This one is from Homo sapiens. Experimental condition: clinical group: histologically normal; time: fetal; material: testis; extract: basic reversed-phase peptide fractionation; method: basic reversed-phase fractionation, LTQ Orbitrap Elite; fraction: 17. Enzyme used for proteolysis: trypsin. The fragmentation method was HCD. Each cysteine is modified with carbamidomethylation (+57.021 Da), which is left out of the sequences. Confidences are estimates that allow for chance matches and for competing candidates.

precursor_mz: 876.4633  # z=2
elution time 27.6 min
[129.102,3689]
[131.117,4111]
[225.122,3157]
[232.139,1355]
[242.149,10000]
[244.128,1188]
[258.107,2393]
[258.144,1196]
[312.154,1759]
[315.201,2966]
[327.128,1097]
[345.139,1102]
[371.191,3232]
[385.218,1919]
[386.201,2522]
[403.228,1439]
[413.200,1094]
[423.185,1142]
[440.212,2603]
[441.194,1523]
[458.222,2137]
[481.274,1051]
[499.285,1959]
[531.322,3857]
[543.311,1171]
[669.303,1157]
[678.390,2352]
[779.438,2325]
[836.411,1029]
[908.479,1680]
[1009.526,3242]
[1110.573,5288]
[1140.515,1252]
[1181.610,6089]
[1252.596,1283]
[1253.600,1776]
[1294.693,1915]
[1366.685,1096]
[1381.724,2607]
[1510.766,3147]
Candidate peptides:
1. LQESLATTETFKQQK, probability 99%
Modified residues: none
Formula: C76H126N20O27
Theoretical neutral mass: 1750.9101 Da
Share of listed intensity explained: 71%
Bond coverage: 11 of 14
Species: Homo sapiens
Observed mass: 1750.912 Da
Order not shown by the fragments: L1-Q2, Q13-K15
Marked peaks: 403.228 (y(3)); 531.322 (y(4)); 678.390 (y(5)); 779.438 (y(6)); 908.479 (y(7)); 1009.526 (y(8)); 1110.573 (y(9)); 1181.610 (y(10)); 1294.693 (y(11)); 1381.724 (y(12)); 1510.766 (y(13)); 242.149 (b(2)); 371.191 (b(3)); 458.222 (b(4)); 129.102 (y(1)-H2O); 258.144 (y(2)-NH3); 385.218 (y(3)-H2O); 386.201 (y(3)-NH3); 225.122 (b(2)-NH3); 440.212 (b(4)-H2O); 441.194 (b(4)-NH3); 327.128 (internal-QES-H2O); 345.139 (internal-QES)
Probable co-eluting peptide: AADKLIQNLDANHDGR (2+, m/z 875.94): 232.139 (y(2)); 258.107 (b(3)); 499.285 (b(5)); 669.303 (y(6)); 1252.596 (y(11))